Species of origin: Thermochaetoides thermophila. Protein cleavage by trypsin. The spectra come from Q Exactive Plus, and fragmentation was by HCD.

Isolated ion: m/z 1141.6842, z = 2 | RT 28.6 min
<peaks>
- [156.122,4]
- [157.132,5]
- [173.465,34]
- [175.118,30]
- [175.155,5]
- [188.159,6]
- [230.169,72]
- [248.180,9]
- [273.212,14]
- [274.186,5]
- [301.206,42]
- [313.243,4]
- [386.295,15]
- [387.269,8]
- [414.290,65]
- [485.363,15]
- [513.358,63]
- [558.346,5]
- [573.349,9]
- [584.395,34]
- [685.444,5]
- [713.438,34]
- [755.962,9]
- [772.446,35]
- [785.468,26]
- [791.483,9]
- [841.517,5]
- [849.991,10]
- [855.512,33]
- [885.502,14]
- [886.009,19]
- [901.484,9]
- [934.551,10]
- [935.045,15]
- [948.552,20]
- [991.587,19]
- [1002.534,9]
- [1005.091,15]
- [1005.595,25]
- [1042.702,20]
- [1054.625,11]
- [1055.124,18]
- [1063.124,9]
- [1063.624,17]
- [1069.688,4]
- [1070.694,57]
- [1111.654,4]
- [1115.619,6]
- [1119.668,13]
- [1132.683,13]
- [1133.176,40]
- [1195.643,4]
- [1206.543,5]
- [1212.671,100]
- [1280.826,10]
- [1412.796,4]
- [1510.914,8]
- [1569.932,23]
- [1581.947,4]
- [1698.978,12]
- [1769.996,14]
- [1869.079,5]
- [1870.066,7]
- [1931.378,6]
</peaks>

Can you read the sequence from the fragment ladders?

Precursor: m/z 1141.6842; charge: 2+; neutral mass: 2281.354 Da.

y ladder, read from the C-terminal end, beginning with water plus a proton (19.018):
y1 175.118: +156.100 = R
y2 274.186: +99.068 = V
y3 387.269: +113.083 = L/I
y4 573.349: +186.080 = W
y6 772.446: +199.097 = a gap that fits A + Q (order open)
y7 901.484: +129.038 = E
y8 1002.534: +101.050 = T
y9 1115.619: +113.085 = L/I
y10 1212.671: +97.052 = P
y11 1569.932: +357.261 = K(+229.16)
y12 1698.978: +129.046 = E
y13 1769.996: +71.018 = A
y14 1869.079: +99.083 = V
From: last y ion; to: whole peptide (MH+); difference: 413.28 = a gap that fits A + L/I, after taking off the terminal +229.16 (order open)

The b series goes from the N-terminus, and its starting value is a proton (1.007):
b1 301.206: +300.199 = A with the terminal +229.16
b2 414.290: +113.084 = L/I
b3 513.358: +99.068 = V
b4 584.395: +71.037 = A
b5 713.438: +129.043 = E
b6 1070.694: +357.256 = K(+229.16)
b8 1280.826: +210.132 = a gap that fits L/I + P (order open)
b10 1510.914: +230.088 = a gap that fits E + T (order open)
b11 1581.947: +71.033 = A

Between the cleavages of b 1581.947 and y 573.349, by the precursor mass: 128.07 = Q

The match is the peptide (tmt)-ALVAEK(tmt)PLTEAQWLVR. Its calculated mass is 2281.356 Da. The ladders do not distinguish L from I.

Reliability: very high
Annotated peaks: y1 (175.118), intact tag (230.169), a1 (273.212), y2 (274.186), b1 (301.206), a2 (386.295), y3 (387.269), b2 (414.290), a3 (485.363), b3 (513.358), internal-AEK(tmt) (558.346), y4 (573.349), b4 (584.395), a5 (685.444), b5 (713.438), b10^2 (755.962), y6 (772.446), y11^2 (785.468), b11^2 (791.483), y12^2 (849.991), b12^2 (855.512), y13^2 (885.502), y13^2 13C (886.009), y7 (901.484), y14^2 (935.045), b13^2 (948.552), y15^2 (991.587), y8 (1002.534), b14^2 (1005.091), b14^2 13C (1005.595), a6 (1042.702), b15^2 (1054.625), b15^2 13C (1055.124), b6 (1070.694), y9 (1115.619), prec-H2O^2 (1132.683), prec-NH3^2 (1133.176), y10-NH3 (1195.643), y10 (1212.671), b8 (1280.826), b10 (1510.914), y11 (1569.932), b11 (1581.947), y12 (1698.978), y13 (1769.996), y14 (1869.079)